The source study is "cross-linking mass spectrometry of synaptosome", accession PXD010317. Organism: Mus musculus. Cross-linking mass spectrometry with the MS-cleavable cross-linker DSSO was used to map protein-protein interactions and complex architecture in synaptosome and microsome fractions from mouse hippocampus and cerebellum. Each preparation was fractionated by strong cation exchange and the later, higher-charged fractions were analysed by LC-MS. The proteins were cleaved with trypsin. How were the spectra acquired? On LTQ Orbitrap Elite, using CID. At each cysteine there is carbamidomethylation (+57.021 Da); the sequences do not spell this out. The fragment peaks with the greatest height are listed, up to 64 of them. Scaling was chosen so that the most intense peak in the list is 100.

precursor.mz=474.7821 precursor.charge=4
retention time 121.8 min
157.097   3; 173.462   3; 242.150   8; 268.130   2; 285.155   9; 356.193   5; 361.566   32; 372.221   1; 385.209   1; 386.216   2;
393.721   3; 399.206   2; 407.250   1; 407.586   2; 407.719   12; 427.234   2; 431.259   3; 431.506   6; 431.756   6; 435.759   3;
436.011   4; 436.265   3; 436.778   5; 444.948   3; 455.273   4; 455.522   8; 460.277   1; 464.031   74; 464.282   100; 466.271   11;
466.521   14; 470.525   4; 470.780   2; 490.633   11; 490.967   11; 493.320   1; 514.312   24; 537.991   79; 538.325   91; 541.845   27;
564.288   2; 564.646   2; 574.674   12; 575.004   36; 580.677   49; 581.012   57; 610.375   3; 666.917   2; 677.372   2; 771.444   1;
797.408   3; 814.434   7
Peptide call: (carb)-LQAAHLHPIAIFIRPR - favoured
Explained peaks: b1 at 157.097, b2-NH3 at 268.130, b2 at 285.155, b3 at 356.193, y9³⁺ at 361.566, b7-NH3²⁺ at 399.206, y10³⁺ at 407.250, y10³⁺ M+1 at 407.586, b7²⁺ at 407.719, b4 at 427.234, y15⁴⁺ at 435.759, y15⁴⁺ M+1 at 436.011, y15⁴⁺ M+2 at 436.265, y7²⁺ at 436.778, y11³⁺ at 444.948, prec-NH3⁴⁺ at 470.525, prec-NH3⁴⁺ M+1 at 470.780, y12³⁺ at 490.633, y12³⁺ M+1 at 490.967, y8²⁺ at 493.320, y13³⁺ at 514.312, y14³⁺ at 537.991, y14³⁺ M+1 at 538.325, y9²⁺ at 541.845, b5 at 564.288, b15³⁺ at 574.674, y15³⁺ at 580.677, y15³⁺ M+1 at 581.012, y10²⁺ at 610.375, y11²⁺ at 666.917, b6 at 677.372, b7-NH3 at 797.408, b7 at 814.434